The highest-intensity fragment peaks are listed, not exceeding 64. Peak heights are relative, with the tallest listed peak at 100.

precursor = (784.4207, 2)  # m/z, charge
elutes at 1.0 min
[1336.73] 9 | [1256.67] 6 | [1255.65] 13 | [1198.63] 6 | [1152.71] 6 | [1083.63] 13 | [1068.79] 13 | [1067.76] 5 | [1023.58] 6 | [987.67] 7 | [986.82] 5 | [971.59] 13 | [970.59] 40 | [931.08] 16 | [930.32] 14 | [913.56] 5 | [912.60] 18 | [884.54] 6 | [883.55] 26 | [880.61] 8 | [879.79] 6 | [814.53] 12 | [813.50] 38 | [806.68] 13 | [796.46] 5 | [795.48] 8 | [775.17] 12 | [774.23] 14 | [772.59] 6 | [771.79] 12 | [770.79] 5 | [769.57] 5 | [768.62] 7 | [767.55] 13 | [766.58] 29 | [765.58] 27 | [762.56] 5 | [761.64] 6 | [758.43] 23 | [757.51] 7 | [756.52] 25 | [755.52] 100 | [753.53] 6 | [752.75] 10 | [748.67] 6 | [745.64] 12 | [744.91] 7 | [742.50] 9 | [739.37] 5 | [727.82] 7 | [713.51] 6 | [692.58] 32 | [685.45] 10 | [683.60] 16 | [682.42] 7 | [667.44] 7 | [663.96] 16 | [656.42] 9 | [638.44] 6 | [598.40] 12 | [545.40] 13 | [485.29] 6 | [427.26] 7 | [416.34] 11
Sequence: IAQGDLSQPIEALGR
Assignment confidence: secure, 99%
PTMs: none
Error: -6.2 ppm
Share of listed intensity explained: 52%
Backbone bonds with an ion: 10 of 14
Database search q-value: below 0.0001
Observed mass: 1566.827 Da
Order not fixed by the main ion series: I1-A2, P9-I10, A12-L13, G14-R15
Assigned peaks: y4 at 416.34, y5 at 545.40, y7 at 755.52, y8 at 883.55, y9 at 970.59, y10 at 1083.63, y11 at 1198.63, y12 at 1255.65, y13++ at 692.58, b5 at 485.29, b6 at 598.40, b7 at 685.45, b8 at 813.50, b10 at 1023.58, b11 at 1152.71, b13 at 1336.73, y13-H2O++ at 683.60, b7-H2O at 667.44, b8-H2O at 795.48, y7 M+1 at 756.52, b8 M+1 at 814.53, y8 M+1 at 884.54, y9 M+1 at 971.59, y12 M+1 at 1256.67

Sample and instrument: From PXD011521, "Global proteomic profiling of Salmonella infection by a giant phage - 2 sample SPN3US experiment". Digested with trypsin. Spectra were acquired on LTQ Orbitrap Velos. MS2 resolution: low (0.5 m/z tolerance).